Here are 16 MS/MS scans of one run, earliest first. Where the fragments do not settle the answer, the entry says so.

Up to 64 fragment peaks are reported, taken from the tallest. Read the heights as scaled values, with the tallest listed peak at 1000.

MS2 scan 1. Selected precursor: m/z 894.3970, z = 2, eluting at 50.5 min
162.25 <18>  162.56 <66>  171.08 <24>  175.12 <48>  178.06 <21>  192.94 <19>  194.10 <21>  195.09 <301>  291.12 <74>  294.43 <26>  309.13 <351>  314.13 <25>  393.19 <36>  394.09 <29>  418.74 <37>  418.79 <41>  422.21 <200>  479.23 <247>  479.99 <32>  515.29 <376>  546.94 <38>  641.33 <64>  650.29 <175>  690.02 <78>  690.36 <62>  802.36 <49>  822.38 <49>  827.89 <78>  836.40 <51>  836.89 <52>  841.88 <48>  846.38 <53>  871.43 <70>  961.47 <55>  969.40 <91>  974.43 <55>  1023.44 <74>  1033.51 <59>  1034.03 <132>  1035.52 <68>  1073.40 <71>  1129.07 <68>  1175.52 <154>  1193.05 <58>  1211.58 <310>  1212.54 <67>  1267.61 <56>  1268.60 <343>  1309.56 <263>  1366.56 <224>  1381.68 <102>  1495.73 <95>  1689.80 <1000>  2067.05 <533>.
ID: GHNLGPGWTEGS[+79.9663]PTAAR
Confidence: firm
Annotation: {"175.12": "y1", "195.09": "b2", "291.12": "b3-H2O", "309.13": "b3", "422.21": "b4", "479.23": "b5", "515.29": "y5", "641.33": "y7-H3PO4", "802.36": "b8-NH3", "871.43": "y9-H3PO4", "969.40": "y9", "1175.52": "b12-H3PO4", "1211.58": "y12-H3PO4", "1268.60": "y13-H3PO4", "1309.56": "y12", "1366.56": "y13", "1381.68": "y14-H3PO4", "1495.73": "y15-H3PO4"}

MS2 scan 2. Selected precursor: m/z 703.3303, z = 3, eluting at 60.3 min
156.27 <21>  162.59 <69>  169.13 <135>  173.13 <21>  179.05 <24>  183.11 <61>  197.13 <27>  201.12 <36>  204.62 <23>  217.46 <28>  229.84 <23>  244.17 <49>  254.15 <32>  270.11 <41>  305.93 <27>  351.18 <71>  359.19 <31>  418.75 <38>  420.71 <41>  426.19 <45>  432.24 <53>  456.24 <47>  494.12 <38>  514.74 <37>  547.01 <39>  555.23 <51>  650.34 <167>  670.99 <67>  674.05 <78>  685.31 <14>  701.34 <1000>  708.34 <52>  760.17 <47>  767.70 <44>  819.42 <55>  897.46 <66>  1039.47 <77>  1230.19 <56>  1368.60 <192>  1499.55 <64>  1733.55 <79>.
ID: VTASPVTSGETT[+79.9663]PVPGDGVEK
Confidence: tentative
Other possibilities: VTASPVTSGET[+79.9663]TPVPGDGVEK (speculative); VTASPVTS[+79.9663]GETTPVPGDGVEK (speculative); VTASPVT[+79.9663]SGETTPVPGDGVEK (speculative)
These differ only in where the modification sits.
Annotation (top candidate): {"169.13": "internal PV-CO", "173.13": "a2", "183.11": "b2-H2O", "197.13": "internal PV", "201.12": "b2", "244.17": "a3", "254.15": "b3-H2O", "270.11": "internal PGD", "351.18": "y7^2+", "359.19": "b4", "426.19": "internal PGDGV", "432.24": "y4", "456.24": "b5", "701.34": "y7", "897.46": "y9"}

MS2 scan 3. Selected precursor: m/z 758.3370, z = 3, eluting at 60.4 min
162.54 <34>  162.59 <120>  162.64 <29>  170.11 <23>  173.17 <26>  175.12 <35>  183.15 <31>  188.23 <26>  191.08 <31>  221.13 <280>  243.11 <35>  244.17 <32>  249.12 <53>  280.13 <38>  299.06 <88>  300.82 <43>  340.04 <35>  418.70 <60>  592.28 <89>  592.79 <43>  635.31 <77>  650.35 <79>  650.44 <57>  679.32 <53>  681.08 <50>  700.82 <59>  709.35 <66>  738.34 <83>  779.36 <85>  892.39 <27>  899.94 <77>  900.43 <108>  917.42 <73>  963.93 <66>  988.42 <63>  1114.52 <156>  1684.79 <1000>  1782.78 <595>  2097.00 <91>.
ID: TFQNPLYQS[+79.9663]PTHGSQSASSR
Confidence: good
Annotation: {"175.12": "y1", "221.13": "a2", "243.11": "internal QN", "249.12": "b2", "592.28": "y12-H3PO4^2+", "635.31": "y6", "779.36": "y8", "1114.52": "y11", "1684.79": "y16-H3PO4", "1782.78": "y16"}

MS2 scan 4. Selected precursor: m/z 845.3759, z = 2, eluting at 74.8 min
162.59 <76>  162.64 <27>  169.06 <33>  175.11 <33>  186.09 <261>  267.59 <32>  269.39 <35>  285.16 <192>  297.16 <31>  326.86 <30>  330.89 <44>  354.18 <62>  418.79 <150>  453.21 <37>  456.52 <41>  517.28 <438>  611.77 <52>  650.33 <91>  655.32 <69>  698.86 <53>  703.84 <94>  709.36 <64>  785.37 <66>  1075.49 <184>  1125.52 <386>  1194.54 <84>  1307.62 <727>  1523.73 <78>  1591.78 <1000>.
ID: GQVIS[+79.9663]PDQMHPSWK
Confidence: good
Annotation: {"169.06": "b2-NH3", "186.09": "b2", "285.16": "b3", "517.28": "y4", "703.84": "y12-H3PO4^2+", "785.37": "y6", "1075.49": "b10-H3PO4", "1125.52": "y9", "1194.54": "y10-H3PO4", "1307.62": "y11-H3PO4"}

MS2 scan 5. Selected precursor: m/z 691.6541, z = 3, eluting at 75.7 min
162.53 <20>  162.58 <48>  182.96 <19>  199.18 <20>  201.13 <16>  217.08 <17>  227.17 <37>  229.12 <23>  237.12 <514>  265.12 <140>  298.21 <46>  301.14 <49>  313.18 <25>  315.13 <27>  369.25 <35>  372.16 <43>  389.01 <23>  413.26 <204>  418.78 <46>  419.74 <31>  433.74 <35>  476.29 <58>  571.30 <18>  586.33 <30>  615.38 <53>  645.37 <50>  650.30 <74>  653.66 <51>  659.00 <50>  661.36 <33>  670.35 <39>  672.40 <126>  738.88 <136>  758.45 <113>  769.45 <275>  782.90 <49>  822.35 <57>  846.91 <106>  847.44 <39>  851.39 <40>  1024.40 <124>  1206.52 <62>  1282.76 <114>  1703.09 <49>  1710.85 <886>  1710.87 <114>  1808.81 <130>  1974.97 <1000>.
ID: TYFSHWSDLS[+79.9663]PGSGPVKK
Confidence: firm
Annotation: {"229.12": "internal DL", "237.12": "a2", "265.12": "b2", "372.16": "internal FSH", "419.74": "y9-H3PO4^2+", "476.29": "y10-H3PO4^2+", "615.38": "y6", "659.00": "p-H3PO4^3+", "670.35": "y13-H3PO4^2+", "672.40": "y7", "738.88": "y14-H3PO4^2+", "769.45": "y8", "822.35": "b6", "1024.40": "b8", "1206.52": "b10-H3PO4", "1710.85": "y16-H3PO4", "1808.81": "y16"}

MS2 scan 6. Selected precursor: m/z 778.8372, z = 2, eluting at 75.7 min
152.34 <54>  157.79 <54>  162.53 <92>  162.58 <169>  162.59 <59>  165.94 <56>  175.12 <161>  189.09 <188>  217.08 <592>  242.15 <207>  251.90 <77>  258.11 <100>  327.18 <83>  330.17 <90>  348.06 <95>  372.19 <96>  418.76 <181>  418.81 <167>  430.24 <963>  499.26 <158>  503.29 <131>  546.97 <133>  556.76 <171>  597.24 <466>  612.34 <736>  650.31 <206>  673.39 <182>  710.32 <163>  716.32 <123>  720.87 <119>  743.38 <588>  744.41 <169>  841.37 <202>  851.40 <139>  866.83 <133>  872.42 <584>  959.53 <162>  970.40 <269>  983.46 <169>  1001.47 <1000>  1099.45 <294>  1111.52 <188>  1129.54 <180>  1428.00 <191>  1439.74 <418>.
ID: SELQEEMLS[+79.9663]PASR
Confidence: firm
Annotation: {"175.12": "y1", "189.09": "a2", "217.08": "b2", "242.15": "internal LQ", "258.11": "internal QE", "330.17": "b3", "430.24": "y4", "499.26": "y5-H3PO4", "597.24": "y5", "612.34": "y6-H3PO4", "710.32": "y6", "716.32": "b6", "743.38": "y7-H3PO4", "841.37": "y7", "872.42": "y8-H3PO4", "970.40": "y8", "1001.47": "y9-H3PO4", "1099.45": "y9", "1129.54": "y10-H3PO4"}

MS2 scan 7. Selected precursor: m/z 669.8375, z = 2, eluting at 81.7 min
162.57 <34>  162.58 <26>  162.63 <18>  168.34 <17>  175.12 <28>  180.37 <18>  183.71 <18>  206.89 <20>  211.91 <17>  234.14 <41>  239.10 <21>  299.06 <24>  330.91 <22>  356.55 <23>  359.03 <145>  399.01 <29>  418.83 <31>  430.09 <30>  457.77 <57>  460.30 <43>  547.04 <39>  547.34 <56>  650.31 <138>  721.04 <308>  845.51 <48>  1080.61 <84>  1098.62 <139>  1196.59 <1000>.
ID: AAPSS[+79.9663]GQLSLLSK
Confidence: fair
Other possibilities: AAPS[+79.9663]SGQLSLLSK (speculative)
These differ only in where the modification sits.
Annotation (top candidate): {"234.14": "y2", "457.77": "y9-H3PO4^2+", "547.34": "y5", "845.51": "y8", "1098.62": "y11-H3PO4", "1196.59": "y11"}

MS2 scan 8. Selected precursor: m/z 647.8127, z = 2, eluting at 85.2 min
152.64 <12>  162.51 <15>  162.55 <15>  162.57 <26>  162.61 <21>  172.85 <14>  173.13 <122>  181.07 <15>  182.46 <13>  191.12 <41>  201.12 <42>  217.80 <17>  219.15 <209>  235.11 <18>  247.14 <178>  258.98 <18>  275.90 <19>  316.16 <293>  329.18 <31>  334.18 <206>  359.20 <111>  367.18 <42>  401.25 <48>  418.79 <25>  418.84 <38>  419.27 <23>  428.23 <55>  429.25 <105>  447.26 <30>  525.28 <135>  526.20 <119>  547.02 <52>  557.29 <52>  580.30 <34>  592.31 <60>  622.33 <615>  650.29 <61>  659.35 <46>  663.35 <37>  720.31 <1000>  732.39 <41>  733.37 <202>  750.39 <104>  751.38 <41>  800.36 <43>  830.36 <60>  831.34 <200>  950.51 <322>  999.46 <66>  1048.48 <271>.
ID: VFSIQPPS[+79.9663]PSR
Confidence: firm
Annotation: {"173.13": "internal SI-CO", "201.12": "internal SI", "219.15": "a2", "235.11": "internal FS", "247.14": "b2", "316.16": "b3-H2O", "329.18": "internal SIQ", "334.18": "b3", "359.20": "y3", "419.27": "a4", "428.23": "y4-H3PO4", "429.25": "b4-H2O", "447.26": "b4", "525.28": "y5-H3PO4", "526.20": "y4", "622.33": "y6-H3PO4", "720.31": "y6", "750.39": "y7-H3PO4", "830.36": "y7-H2O", "831.34": "y7-NH3", "950.51": "y9-H3PO4", "1048.48": "y9"}

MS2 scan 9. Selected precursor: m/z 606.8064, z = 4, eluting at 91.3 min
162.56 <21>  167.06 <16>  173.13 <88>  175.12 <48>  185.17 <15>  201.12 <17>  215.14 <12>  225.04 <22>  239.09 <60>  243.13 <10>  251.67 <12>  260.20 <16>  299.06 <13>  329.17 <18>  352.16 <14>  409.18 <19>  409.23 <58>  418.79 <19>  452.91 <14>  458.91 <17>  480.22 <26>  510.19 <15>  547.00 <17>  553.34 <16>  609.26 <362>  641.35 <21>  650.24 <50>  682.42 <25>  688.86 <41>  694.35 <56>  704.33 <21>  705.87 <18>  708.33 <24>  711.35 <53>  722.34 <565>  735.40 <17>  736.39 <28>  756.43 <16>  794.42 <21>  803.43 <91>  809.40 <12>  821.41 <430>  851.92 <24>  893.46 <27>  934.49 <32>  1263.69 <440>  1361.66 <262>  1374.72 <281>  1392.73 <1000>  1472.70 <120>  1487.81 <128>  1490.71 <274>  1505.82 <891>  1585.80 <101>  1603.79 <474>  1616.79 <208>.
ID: VDHGAEIVIETLRLS[+79.9663]GGTSPHR
Confidence: fair
Other possibilities: VDHGAEIVIETLRLSGGTS[+79.9663]PHR (speculative); VDHGAEIVIET[+79.9663]LRLSGGTSPHR (speculative)
These differ only in where the modification sits.
Annotation (top candidate): {"175.12": "y1", "215.14": "internal TL", "243.13": "internal EI", "352.16": "b3", "409.18": "b4", "409.23": "y3", "480.22": "b5", "609.26": "b6", "694.35": "a7", "704.33": "b7-H2O", "711.35": "y7", "722.34": "b7", "821.41": "b8", "851.92": "y15^2+", "893.46": "y9-H3PO4", "934.49": "b9", "1263.69": "y12-H3PO4", "1361.66": "y12", "1392.73": "y13-H3PO4", "1472.70": "y13-H2O", "1490.71": "y13", "1505.82": "y14-H3PO4", "1585.80": "y14-H2O", "1603.79": "y14"}

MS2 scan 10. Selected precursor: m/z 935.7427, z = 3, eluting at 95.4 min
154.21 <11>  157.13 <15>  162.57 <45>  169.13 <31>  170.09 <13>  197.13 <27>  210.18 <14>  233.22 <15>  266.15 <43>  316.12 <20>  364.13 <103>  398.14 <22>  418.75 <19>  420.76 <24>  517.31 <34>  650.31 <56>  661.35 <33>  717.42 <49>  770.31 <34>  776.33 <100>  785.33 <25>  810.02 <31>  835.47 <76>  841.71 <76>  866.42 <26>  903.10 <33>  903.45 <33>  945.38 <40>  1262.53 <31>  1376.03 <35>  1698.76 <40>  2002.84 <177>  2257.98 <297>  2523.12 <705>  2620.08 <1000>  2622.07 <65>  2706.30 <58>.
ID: AIPVS[+79.9663]PSALEEDDDDDDSHTVVATAR
Confidence: good
Annotation: {"157.13": "a2", "169.13": "internal PV-CO", "197.13": "internal PV", "364.13": "internal PVS[+79.9663]", "418.75": "y8-H2O^2+", "517.31": "y5", "717.42": "y7", "945.38": "y17^2+", "1262.53": "y23^2+", "2002.84": "y18", "2257.98": "y21", "2523.12": "y24-H3PO4"}

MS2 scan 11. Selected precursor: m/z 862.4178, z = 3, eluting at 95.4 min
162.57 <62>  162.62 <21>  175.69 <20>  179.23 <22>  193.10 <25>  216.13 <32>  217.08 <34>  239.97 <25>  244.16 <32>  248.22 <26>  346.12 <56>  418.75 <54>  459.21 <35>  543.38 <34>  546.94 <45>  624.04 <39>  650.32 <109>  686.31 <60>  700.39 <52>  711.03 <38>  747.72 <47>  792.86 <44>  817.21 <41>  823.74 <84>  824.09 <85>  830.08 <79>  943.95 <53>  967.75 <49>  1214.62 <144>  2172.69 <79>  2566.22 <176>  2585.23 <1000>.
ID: SEELKLGLETNPFTDSKS[+79.9663]PTSPK
Confidence: tentative
Other possibilities: SEELKLGLETNPFTDSKSPTS[+79.9663]PK (speculative); SEELKLGLETNPFTDS[+79.9663]KSPTSPK (speculative); SEELKLGLETNPFTDSKSPT[+79.9663]SPK (speculative)
These differ only in where the modification sits.
Annotation (top candidate): {"217.08": "b2", "244.16": "y2", "346.12": "b3", "459.21": "b4", "686.31": "y12^2+", "700.39": "b6", "1214.62": "b11", "2585.23": "p"}

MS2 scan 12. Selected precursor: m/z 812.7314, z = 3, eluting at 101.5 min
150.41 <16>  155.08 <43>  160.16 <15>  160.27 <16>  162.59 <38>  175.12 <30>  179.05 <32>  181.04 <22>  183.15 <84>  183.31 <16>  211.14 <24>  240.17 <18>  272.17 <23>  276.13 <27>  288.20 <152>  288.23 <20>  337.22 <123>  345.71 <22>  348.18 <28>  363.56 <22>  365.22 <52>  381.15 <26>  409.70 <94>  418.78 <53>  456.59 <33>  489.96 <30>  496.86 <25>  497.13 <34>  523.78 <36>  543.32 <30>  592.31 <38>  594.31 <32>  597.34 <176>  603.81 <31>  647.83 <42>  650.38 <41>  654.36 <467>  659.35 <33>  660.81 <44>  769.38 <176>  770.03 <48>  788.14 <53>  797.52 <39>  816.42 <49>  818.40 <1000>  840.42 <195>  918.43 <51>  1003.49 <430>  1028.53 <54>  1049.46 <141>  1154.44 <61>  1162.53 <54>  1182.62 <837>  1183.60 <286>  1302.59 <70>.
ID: KTST[+79.9663]PTQGPAIASIYADGPPDIR
Confidence: tentative
Other possibilities: KTS[+79.9663]TPTQGPAIASIYADGPPDIR (speculative); KTSTPT[+79.9663]QGPAIASIYADGPPDIR (speculative); KT[+79.9663]STPTQGPAIASIYADGPPDIR (speculative)
These differ only in where the modification sits.
Annotation (top candidate): {"175.12": "y1", "288.20": "y2", "597.34": "y5", "654.36": "y6", "660.81": "b13^2+", "769.38": "y7", "770.03": "y22^3+", "840.42": "y8", "1003.49": "y9", "1049.46": "b10"}

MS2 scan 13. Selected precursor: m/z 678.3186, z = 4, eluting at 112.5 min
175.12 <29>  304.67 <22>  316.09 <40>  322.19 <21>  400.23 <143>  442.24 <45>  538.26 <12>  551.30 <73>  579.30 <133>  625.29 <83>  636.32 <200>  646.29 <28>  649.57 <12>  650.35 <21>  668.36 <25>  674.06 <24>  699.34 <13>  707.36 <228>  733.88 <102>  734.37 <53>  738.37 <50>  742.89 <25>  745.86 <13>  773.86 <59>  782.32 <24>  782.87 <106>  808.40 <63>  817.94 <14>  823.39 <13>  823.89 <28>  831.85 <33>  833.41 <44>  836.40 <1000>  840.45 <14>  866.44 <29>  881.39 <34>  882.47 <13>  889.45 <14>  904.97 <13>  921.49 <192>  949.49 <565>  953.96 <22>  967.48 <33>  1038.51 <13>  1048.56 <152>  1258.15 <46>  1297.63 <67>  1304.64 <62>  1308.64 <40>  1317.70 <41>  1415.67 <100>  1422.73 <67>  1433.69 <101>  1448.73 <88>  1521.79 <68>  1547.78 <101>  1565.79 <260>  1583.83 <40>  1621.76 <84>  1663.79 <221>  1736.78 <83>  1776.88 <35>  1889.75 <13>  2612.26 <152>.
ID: ARVDHGAEIVMEALRLS[+79.9663]GGTS[+79.9663]PQR
Confidence: good
Other possibilities: ARVDHGAEIVMEALRLS[+79.9663]GGT[+79.9663]SPQR (speculative); ARVDHGAEIVMEALRLSGGT[+79.9663]S[+79.9663]PQR (speculative)
These differ only in where the modification sits.
Annotation (top candidate): {"175.12": "y1", "400.23": "y3", "442.24": "b4", "551.30": "a5", "579.30": "b5", "636.32": "b6", "674.06": "p-NH3^4+", "707.36": "b7", "738.37": "b14-NH3^2+", "782.32": "y7", "782.87": "y14-H3PO4^2+", "808.40": "a8", "831.85": "y14^2+", "836.40": "b8", "881.39": "y15^2+", "921.49": "a9", "949.49": "b9", "1048.56": "b10", "1304.64": "y12-H3PO4", "1308.64": "b12", "1433.69": "y13-H3PO4", "1663.79": "y15-H3PO4", "1776.88": "y16-H3PO4"}

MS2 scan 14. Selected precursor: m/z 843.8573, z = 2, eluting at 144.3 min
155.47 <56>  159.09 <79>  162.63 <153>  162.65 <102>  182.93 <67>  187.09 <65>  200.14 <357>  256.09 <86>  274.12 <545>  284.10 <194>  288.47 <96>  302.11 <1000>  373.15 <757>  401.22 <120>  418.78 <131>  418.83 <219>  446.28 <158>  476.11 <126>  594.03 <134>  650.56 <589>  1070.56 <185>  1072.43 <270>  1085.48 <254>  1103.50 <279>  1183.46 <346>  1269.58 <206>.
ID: DWALEDSS[+79.9663]QELWK
Confidence: tentative
Other possibilities: DWALEDS[+79.9663]SQELWK (speculative)
These differ only in where the modification sits.
Annotation (top candidate): {"159.09": "imm(W)", "274.12": "a2", "284.10": "b2-H2O", "302.11": "b2", "373.15": "b3", "446.28": "y3", "1072.43": "y8", "1103.50": "y9-H3PO4", "1183.46": "y9-H2O"}

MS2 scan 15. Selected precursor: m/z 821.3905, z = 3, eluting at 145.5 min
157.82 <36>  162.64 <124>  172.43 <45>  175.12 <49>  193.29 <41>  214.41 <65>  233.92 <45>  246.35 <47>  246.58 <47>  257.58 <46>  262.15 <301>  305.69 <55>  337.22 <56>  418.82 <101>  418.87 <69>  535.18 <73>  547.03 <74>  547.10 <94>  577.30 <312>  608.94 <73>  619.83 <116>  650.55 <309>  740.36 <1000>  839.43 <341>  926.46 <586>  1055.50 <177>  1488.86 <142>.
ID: KAPLAIMESLS[+79.9663]DAESVYSLDSR
Confidence: tentative
Other possibilities: KAPLAIMES[+79.9663]LSDAESVYSLDSR (tentative)
These differ only in where the modification sits.
Annotation (top candidate): {"175.12": "y1", "262.15": "y2", "577.30": "y5", "619.83": "b12-H3PO4^2+", "740.36": "y6", "839.43": "y7", "926.46": "y8", "1055.50": "y9"}

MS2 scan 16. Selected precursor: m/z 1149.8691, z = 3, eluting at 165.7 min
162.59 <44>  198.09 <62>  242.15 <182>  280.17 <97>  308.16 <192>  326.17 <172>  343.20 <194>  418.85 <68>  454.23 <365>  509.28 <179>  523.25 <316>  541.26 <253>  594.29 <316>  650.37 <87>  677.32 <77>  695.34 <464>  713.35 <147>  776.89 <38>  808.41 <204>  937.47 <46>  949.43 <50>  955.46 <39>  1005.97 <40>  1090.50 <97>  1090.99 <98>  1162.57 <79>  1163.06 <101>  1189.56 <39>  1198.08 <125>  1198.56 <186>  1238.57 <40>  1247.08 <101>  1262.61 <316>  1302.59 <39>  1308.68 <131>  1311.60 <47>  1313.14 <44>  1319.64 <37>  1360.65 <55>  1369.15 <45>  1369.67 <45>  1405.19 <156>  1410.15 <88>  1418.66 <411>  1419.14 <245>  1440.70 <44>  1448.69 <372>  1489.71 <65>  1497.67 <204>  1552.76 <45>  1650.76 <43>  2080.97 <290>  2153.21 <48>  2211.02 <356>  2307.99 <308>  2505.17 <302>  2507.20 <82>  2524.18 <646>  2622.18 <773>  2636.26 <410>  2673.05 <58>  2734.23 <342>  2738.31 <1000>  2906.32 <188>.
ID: [-17.0265]-QTLQSATIEAIEAIETDEDGEAIRGFS[+79.9663]PQHK
Confidence: firm
Annotation: {"242.15": "internal LQ", "308.16": "b3-H2O", "326.17": "b3", "343.20": "internal TLQ", "454.23": "b4", "509.28": "y4", "523.25": "b5-H2O", "541.26": "b5", "594.29": "b6-H2O", "695.34": "b7-H2O", "713.35": "b7", "776.89": "y14-H3PO4^2+", "808.41": "b8-H2O", "937.47": "b9-H2O", "949.43": "y17-H3PO4^2+", "955.46": "b9", "1005.97": "y18-H3PO4^2+", "1090.50": "y19^2+", "1162.57": "y21-H3PO4^2+", "1198.08": "y22-H3PO4^2+", "1238.57": "y22-NH3^2+", "1247.08": "y22^2+", "1262.61": "y23-H3PO4^2+", "1302.59": "y23-H2O^2+", "1308.68": "y12-H3PO4", "1311.60": "y23^2+", "1313.14": "b25^2+", "1369.67": "y25-H3PO4^2+", "1405.19": "y26-H3PO4^2+", "1410.15": "y25-NH3^2+", "1418.66": "y25^2+", "1448.69": "y27-H3PO4^2+", "1497.67": "y27^2+", "1552.76": "y14-H3PO4", "1650.76": "y14", "2080.97": "b20-H2O", "2211.02": "b21-NH3", "2524.18": "y23-H3PO4", "2622.18": "y23", "2738.31": "y25-H3PO4"}

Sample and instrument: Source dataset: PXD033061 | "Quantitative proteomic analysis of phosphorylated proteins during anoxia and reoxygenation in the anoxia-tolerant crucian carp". This one is from Carassius carassius. Sample conditions: material: brain; extract: phosphopeptides (TiO2 enrichment). The digest was prepared with trypsin. Instrument used: Q Exactive.